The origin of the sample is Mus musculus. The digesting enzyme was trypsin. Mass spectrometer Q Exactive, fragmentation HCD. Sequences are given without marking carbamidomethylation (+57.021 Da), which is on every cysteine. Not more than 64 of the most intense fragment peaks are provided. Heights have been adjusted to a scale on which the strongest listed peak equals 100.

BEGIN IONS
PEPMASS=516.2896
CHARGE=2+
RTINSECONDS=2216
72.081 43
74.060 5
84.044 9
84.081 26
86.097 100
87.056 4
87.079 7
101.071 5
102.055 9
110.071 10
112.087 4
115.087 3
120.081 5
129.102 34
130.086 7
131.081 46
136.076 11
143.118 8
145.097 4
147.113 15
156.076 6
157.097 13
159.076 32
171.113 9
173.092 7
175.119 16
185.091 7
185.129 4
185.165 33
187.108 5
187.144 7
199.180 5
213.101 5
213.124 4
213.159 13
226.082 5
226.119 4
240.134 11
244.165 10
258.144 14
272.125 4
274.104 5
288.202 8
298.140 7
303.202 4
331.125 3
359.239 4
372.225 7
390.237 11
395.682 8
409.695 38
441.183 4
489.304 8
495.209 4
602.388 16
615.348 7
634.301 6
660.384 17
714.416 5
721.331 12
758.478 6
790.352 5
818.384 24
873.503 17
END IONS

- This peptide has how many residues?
  Residues: 11.

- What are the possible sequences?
  1. SADGVIVSGVK (confidence 99%)

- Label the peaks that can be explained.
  {"y(1) +K": 147.113, "y(3) +GV": 303.202, "y(4) +S": 390.237, "y(5) +V": 489.304, "y(6) +I": 602.388, "y(8) +GV": 758.478, "y(9) +D": 873.503, "b(2) +SA": 159.076, "b(3) +D": 274.104, "b(4) +G": 331.125, "y(1)-H2O": 129.102, "y(1)-NH3": 130.086, "y(4)-H2O": 372.225, "a(2)": 131.081, "int(GV)": 157.097, "int(VI-CO)": 185.165, "int(VS)": 187.108, "int(VI)": 213.159, "int(DGV)": 272.125, "imm. V": 72.081, "imm. K-NH3": 84.081, "imm. L/I": 86.097}